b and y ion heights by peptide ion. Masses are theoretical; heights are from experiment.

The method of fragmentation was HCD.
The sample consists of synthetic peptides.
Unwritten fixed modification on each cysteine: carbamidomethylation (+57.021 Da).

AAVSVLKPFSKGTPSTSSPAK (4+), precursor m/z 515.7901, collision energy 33
143.081	52	b2
147.113	22	y1
218.150	5	y2
242.150	12	b3
315.203	38	y3
329.182	5	b4
387.703	34	y8(2+)
402.235	11	y4
438.227	4	y9(2+)
457.279	2	b9(2+)
464.577	5	y14(3+)
489.267	16	y5
507.275	8	y15(3+)
530.785	4	y11(2+)
574.301	10	y12(2+)
577.993	5	y17(3+)
590.314	20	y6
607.004	49	y18(3+)
640.026	24	y19(3+)
647.836	10	y13(2+)
663.705	7	y20(3+)
677.346	18	y7
696.362	100	y14(2+)
760.409	28	y15(2+)
774.399	66	y8
816.951	15	y16(2+)
866.486	4	y17(2+)
875.447	7	y9
910.002	14	y18(2+)
932.468	27	y10
1060.563	5	y11
1147.595	5	y12
1294.664	2	y13
1391.717	6	y14

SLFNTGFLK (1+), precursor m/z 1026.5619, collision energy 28
147.113	14	y1
201.123	14	b2
260.197	24	y2
348.192	13	b3
407.265	48	y3
462.235	12	b4
464.287	100	y4
563.282	22	b5
565.334	87	y5
620.304	28	b6
679.377	76	y6
767.372	47	b7
826.446	79	y7
880.456	21	b8
939.530	8	y8

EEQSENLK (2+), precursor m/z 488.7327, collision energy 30
147.113	26	y1
259.092	8	b2
260.197	14	y2
359.690	6	y6(2+)
374.240	25	y3
424.211	3	y7(2+)
503.282	21	y4
590.314	100	y5
718.373	36	y6
847.416	3	y7

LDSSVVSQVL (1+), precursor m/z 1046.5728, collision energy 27
231.170	6	y2
316.150	7	b3
359.229	8	y3
403.182	9	b4
446.261	13	y4
502.251	57	b5
545.329	18	y5
601.319	60	b6
644.398	5	y6
688.351	20	b7
731.430	3	y7
816.410	66	b8
915.478	100	b9